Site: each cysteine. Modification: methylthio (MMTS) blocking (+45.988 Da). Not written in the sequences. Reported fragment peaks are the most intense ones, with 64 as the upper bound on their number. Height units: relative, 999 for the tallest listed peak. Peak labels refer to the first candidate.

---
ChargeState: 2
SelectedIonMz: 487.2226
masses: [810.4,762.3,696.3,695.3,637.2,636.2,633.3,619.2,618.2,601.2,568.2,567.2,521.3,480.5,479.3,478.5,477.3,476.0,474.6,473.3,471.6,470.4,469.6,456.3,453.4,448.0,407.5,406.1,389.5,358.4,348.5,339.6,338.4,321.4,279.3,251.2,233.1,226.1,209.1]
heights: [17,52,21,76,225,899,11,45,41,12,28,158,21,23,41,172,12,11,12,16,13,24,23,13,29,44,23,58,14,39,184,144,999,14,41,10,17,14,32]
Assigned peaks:
279.3,b2
338.4,y2
348.5,y5++
406.1,y6++
407.5,b3
453.4,y3
478.5,precursor-H2O++
521.3,b4
567.2,y4
568.2,y4 iso1
619.2,b5-NH3
636.2,b5
637.2,b5 iso1
695.3,y5
696.3,y5 iso1
Call: YDKNDYR
Estimated probability: 0.99
Mods: none; Formula: C42H60N12O15; Share of listed intensity explained: 82%; Residues the ladder does not order: Y6-R7

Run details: Taxonomy: Bemisia tabaci. Experimental condition: material: whole adult insects; medium: cotton seedlings. Digestion: trypsin. Data were collected on LTQ Orbitrap Velos. MS2 resolution: low (0.5 m/z tolerance).